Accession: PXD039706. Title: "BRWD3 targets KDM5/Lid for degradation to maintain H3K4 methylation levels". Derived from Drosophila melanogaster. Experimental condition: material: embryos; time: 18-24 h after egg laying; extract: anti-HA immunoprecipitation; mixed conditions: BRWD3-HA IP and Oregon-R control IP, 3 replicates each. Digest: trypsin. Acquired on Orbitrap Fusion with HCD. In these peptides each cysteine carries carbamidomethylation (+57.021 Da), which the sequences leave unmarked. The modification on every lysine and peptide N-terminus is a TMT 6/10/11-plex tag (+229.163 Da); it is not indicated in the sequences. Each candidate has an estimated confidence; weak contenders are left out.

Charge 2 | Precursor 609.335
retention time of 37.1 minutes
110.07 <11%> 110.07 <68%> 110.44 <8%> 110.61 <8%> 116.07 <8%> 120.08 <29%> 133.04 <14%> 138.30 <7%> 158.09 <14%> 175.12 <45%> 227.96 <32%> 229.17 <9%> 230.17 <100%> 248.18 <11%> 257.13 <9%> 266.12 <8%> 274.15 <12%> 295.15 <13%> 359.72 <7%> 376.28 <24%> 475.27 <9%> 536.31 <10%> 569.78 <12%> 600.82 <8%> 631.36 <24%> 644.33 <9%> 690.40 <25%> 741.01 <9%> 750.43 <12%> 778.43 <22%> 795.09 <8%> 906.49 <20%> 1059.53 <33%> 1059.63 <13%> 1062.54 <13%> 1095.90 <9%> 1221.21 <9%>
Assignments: 175.12 = y1 +R, 644.33 = y5, 475.27 = b3 +SGT, 631.36 = b5 +VG, 778.43 = b6 +F, 906.49 = b7 +Q, 158.09 = y1-NH3, 295.15 = y2-NH3, 750.43 = a6, 600.82 = parent-NH3 2+, 110.07 = immonium H, 120.08 = immonium F, 230.17 = tag ion
Top hit: SGTVGFQHR
Match probability: 0.99
Theoretical neutral mass: 1216.6516 Da; Explained intensity: 55%; Cleavages seen: 6 of 8; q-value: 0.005; Precursor neutral mass: 1216.655 Da